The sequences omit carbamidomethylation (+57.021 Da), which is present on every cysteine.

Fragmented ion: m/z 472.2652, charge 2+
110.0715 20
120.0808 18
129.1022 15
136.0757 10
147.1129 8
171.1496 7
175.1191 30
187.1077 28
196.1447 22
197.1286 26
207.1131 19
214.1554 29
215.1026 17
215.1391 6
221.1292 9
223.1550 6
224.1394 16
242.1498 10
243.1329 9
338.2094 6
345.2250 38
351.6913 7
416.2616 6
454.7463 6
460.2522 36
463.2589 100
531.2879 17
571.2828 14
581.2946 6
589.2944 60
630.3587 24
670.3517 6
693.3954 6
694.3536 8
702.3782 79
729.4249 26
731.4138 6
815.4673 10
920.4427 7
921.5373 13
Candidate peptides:
* QLLEDGIR | 99%
Error: +2.5 ppm
Backbone bonds with an ion: 6 of 7
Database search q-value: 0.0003
Fragment matches: 175.1191 y1, 214.1554 a2, 215.1391 LE-CO internal, 224.1394 b2-H2O, 242.1498 b2, 243.1329 LE internal, 338.2094 b3-NH3, 345.2250 y3, 351.6913 y6++, 460.2522 y4, 463.2589 parent-H2O++, 571.2828 y5-H2O, 581.2946 b5-H2O, 589.2944 y5, 702.3782 y6, 815.4673 y7

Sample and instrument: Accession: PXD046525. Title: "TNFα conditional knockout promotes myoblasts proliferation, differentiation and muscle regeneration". Material from Mus musculus was analysed. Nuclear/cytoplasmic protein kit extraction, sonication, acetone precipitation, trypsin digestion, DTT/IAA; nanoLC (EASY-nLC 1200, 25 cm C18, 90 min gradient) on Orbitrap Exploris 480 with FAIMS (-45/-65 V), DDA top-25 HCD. Recorded for this sample: material: primary myoblasts; genotype: floxed control (Tnf flox); time: 2 days differentiation; extract: cytoplasmic protein fraction. Digestion protease: trypsin. Instrument: Orbitrap Exploris 480 (fragmentation by HCD).